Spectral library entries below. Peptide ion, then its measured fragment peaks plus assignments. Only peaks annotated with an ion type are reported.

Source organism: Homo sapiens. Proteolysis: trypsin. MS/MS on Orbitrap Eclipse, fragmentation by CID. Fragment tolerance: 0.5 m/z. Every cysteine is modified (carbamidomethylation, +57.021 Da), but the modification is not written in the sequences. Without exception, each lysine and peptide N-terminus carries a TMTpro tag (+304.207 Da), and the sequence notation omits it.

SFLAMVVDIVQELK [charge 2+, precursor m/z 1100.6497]
451.30 87 y1+
652.28 48 b3+
723.31 45 b4+
821.55 50 y4+
854.43 61 b5+
1033.83 100 y6+
1034.95 78 y6+ isotope
1148.68 44 y7+
1247.63 72 y8+
1346.94 59 y9+
1379.91 55 b10+
1749.99 55 b13+
Match confidence: 99%

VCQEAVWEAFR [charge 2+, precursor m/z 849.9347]
305.25 12 y2-NH3+
376.33 15 a1+
393.19 20 y3+
404.28 34 b1+
564.32 11 b2+
708.32 36 y5+
803.37 9 b4-H2O+
807.47 16 y6+
821.48 49 b4+
840.97 21 parent-H2O++
878.56 45 y7+
892.50 31 b5+
893.34 9 b5+ isotope
991.54 69 b6+
992.50 9 b6+ isotope
1135.55 17 y9+
1177.59 15 b7+
1295.58 100 y10+
1296.64 16 y10+ isotope
1306.67 39 b8+
1377.75 11 b9+
Match confidence: 99%

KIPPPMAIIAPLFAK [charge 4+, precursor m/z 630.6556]
440.36 45 y5++
451.31 33 y1+
452.34 8 y1+ isotope
522.39 34 y2+
523.30 9 y2+ isotope
669.46 17 y3+
670.51 5 y3+ isotope
729.15 11 b8++
737.52 5 b1+
785.67 11 b9++
821.23 100 b10++
879.61 25 y5+
880.63 8 y5+ isotope
Match confidence: 99%